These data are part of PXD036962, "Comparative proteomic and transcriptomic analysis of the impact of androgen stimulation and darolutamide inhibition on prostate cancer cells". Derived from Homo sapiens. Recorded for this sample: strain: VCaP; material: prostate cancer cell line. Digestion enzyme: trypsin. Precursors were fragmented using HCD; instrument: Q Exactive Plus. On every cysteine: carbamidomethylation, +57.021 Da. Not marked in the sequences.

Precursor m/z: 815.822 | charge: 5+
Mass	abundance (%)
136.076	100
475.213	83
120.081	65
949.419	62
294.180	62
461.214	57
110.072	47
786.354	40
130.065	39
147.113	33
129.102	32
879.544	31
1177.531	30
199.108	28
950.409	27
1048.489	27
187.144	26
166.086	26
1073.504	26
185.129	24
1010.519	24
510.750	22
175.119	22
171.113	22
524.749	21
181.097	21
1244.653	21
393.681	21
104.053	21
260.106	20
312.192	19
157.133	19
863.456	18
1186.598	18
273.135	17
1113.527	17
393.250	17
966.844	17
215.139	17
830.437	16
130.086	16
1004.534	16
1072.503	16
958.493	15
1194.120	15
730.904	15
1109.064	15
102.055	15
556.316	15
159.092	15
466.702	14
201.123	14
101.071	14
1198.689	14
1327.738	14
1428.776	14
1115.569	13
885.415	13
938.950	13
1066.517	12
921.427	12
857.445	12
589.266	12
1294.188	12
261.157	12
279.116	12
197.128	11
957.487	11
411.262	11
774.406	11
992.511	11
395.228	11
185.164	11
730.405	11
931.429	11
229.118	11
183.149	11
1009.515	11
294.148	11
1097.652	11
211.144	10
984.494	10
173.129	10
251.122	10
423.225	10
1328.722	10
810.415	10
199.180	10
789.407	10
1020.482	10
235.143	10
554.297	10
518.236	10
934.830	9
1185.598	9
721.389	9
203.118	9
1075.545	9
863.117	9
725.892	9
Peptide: VM(ox)DRPGNYVEPTIVTGLGHDASIAHTETFAPILYVFK
Confidence: very high, 99%
Lower-ranked matches: none in contention
Formula: C186H284N46O55S
Intensity explained: 66%
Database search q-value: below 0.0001
Species: Homo sapiens
Measured neutral mass: 4074.074 Da
Fragment ions: 136.076 [imm. Y] | 475.213 [b8(2+)] | 120.081 [imm. F] | 949.419 [b8] | 294.180 [y2] | 110.072 [imm. H] | 786.354 [b7] | 147.113 [y1] | 129.102 [y1-18] | 879.544 [y7] | 1177.531 [b10] | 199.108 [int PT] | 1048.489 [b9] | 187.144 [int TI-28] | 185.129 [int IA] | 171.113 [int GL] | 524.749 [b9(2+)] | 181.097 [int PT-18] | 1244.653 [y23(2+)] | 393.681 [b7(2+)] | 104.053 [imm. M] | 312.192 [int PTI] | 157.133 [int IA-28] | 863.456 [y24(3+) isotope] | 1186.598 [y33(3+)] | 1113.527 [b10-64] | 393.250 [y3] | 966.844 [y27(3+)] | 215.139 [int TI] | 130.086 [y1-17] | 958.493 [b18(2+)] | 1194.120 [y22(2+)] | 1109.064 [y20(2+)] | 102.055 [imm. E] | 556.316 [y4] | 466.702 [b8-17(2+)] | 201.123 [int VT] | 1198.689 [y10] | 1327.738 [y11] | 1428.776 [y12] | 885.415 [b8-64] | 921.427 [a8] | 589.266 [b10(2+)] | 1294.188 [y24(2+)] | 197.128 [y3(2+)] | 411.262 [int PTIV] | 774.406 [y13-18(2+)] | 229.118 [int VE] | 183.149 [int PI-28] | 1097.652 [y9] | 211.144 [int PI] | 984.494 [b9-64] | 173.129 [int VT-28] | 810.415 [y14-17(2+)] | 518.236 [b4] | 1185.598 [y22-17(2+)] | 863.117 [y24(3+)]